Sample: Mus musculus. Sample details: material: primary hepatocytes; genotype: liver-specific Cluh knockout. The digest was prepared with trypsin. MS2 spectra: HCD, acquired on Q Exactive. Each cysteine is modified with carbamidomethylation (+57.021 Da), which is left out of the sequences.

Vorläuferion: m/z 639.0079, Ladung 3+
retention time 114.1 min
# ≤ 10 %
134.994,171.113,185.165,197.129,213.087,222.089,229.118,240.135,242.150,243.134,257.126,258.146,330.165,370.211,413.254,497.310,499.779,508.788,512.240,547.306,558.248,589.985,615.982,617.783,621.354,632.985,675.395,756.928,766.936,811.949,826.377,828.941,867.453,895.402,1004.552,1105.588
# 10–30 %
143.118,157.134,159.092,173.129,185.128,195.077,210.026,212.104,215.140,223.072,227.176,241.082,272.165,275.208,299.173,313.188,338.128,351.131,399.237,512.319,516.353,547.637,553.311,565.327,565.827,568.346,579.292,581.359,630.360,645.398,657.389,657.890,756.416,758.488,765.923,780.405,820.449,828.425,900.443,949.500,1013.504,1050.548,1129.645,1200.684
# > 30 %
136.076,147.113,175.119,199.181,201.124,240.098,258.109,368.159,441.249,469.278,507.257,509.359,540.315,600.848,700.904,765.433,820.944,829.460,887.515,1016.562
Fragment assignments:
b2-H2O 240.098
y10++ 600.848
y12++ 700.904
y8 1016.562
y13++ 765.433
y14-NH3++ 820.944
y1 147.113
b2 258.109
y14++ 829.460
b3-H2O 368.159
y7 887.515
y10 1200.684
y9 1129.645
y14+++ 553.311
y9++ isotope 565.827
y6 758.488
y9++ 565.327
b2-NH3 241.082
y11++ isotope 657.890
y14-H2O++ 820.449
y11++ 657.389
y2 275.208
y13-H2O++ 756.416
y5 645.398
y4 516.353
y8++ 508.788
y8-H2O++ 499.779
int ESL 330.165
Sequence: EQQESLALEELELQKK
Estimated probability: 0.99
Other contenders: n/a
Calculated monoisotopic mass: 1913.9946 Da; Precursor mass error: +3.8 ppm; Share of listed intensity explained: 42%; Backbone bonds with an ion: 13 of 15; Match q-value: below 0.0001; Protein's organism: Mus musculus; Neutral mass: 1914.002 Da